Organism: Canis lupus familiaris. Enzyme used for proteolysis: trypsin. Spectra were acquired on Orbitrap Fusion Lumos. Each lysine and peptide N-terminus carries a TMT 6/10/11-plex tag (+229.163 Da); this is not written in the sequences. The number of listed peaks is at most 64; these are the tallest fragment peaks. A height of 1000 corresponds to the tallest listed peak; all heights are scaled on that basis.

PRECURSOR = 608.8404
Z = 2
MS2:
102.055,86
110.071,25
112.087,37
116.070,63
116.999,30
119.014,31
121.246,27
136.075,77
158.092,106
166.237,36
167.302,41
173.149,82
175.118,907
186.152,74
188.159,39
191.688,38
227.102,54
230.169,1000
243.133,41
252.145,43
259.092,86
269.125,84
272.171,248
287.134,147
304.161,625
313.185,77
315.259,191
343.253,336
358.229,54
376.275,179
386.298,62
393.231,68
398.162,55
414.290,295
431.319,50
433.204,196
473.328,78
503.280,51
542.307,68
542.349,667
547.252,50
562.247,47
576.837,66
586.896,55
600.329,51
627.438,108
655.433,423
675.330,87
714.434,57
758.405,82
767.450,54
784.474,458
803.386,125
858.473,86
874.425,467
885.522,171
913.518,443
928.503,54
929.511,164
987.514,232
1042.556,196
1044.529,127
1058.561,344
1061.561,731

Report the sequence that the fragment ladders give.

Neutral precursor mass: 1215.666 Da, from m/z 608.8404 at charge 2+.

The y ladder begins at 19.018 (water plus a proton) and is read from the C-terminus:
y1 175.118: +156.100 = R
y2 304.161: +129.043 = E
y3 433.204: +129.043 = E
y4 562.247: +129.043 = E
y5 675.330: +113.083 = L/I
y6 803.386: +128.056 = Q
y7 874.425: +71.039 = A
From: last y ion; to: whole peptide (MH+); difference: 342.25 = L/I with the terminal +229.16

b series, N-terminal end first, starting from the mass of a proton (1.007):
b1 343.253: +342.246 = L/I with the terminal +229.16
b2 414.290: +71.037 = A
b3 542.349: +128.059 = Q
b4 655.433: +113.084 = L/I
b5 784.474: +129.041 = E
b6 913.518: +129.044 = E
b7 1042.556: +129.038 = E
Subtract the last b ion from the whole peptide (MH+, less water): 156.11 = R

LAQLEEER, calculated mass 1215.666 Da, is the peptide that was matched. The mass differences alone cannot distinguish L from I.

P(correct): 99%
Fragment assignments:
* 102.055 = imm(E)
* 112.087 = imm(R-NH3)
* 158.092 = y1-NH3
* 175.118 = y1
* 230.169 = tag ion
* 243.133 = LE internal
* 259.092 = EE internal
* 287.134 = y2-NH3
* 304.161 = y2
* 313.185 = AQL internal
* 315.259 = a1
* 343.253 = b1
* 386.298 = a2
* 414.290 = b2
* 433.204 = y3
* 542.349 = b3
* 562.247 = y4
* 600.329 = precursor-NH3++
* 627.438 = a4
* 655.433 = b4
* 675.330 = y5
* 767.450 = b5-NH3
* 784.474 = b5
* 803.386 = y6
* 874.425 = y7
* 885.522 = a6
* 913.518 = b6
* 1042.556 = b7